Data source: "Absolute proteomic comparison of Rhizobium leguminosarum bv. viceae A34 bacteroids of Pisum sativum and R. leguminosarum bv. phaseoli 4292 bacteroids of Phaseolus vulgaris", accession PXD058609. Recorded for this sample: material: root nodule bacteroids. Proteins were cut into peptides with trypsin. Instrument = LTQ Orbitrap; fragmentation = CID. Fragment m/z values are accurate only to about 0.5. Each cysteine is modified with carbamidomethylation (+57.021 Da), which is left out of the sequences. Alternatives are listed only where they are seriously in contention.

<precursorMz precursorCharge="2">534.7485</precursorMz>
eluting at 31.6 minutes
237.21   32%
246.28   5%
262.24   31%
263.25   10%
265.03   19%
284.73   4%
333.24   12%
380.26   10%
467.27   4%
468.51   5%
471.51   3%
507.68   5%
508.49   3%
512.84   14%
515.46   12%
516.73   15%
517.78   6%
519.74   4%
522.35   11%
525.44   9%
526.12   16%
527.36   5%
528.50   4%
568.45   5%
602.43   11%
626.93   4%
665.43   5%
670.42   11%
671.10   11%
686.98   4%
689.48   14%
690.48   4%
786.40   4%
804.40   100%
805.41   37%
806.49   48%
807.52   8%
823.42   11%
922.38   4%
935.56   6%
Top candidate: TYDSSGPDVK
ID confidence: almost certain
Alternatives: none in contention
Monoisotopic mass: 1067.4771 Da
Cleavages seen: 6 of 9
Protein match: DUF4167 domain-containing protein (E0H31_31390, A0A8G2MNE0)
Position in protein: 43-52
Stretches of unproven order: T1-Y2, G6-D8
Peak annotations: 804.40 (y8), 805.41 (y8 M+1), 237.21 (a2), 526.12 (precursor-18^2), 689.48 (y7), 515.46 (y5), 602.43 (y6), 823.42 (b8), 380.26 (b3), 246.28 (y2), 922.38 (b9), 467.27 (b4), 786.40 (y8-18)